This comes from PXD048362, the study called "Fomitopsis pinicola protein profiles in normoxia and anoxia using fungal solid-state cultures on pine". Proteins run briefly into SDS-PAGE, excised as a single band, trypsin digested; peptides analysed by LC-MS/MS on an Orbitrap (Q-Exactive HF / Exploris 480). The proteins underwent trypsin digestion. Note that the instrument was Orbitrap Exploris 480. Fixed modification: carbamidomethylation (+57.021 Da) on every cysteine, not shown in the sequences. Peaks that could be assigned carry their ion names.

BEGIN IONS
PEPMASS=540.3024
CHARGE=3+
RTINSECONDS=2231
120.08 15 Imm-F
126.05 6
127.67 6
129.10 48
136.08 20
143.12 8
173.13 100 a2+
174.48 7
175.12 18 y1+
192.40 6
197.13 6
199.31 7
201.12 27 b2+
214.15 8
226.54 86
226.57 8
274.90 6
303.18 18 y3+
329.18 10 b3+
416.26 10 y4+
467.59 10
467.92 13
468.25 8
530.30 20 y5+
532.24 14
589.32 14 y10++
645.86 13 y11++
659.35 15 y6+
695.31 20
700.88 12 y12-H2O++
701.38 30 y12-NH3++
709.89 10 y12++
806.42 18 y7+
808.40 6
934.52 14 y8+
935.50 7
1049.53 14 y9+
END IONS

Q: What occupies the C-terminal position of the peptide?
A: Arginine [R].

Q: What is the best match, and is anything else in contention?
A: SIQLKDKFENLGAR
P(correct): 99%

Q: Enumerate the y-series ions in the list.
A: y1, y3, y4, y5, y6, y7, y8, y9, y10, y11 and y12.

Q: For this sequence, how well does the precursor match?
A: Using the theoretical m/z of 540.3019, one obtains an error of +0.9 ppm.

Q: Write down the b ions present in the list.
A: b2 and b3.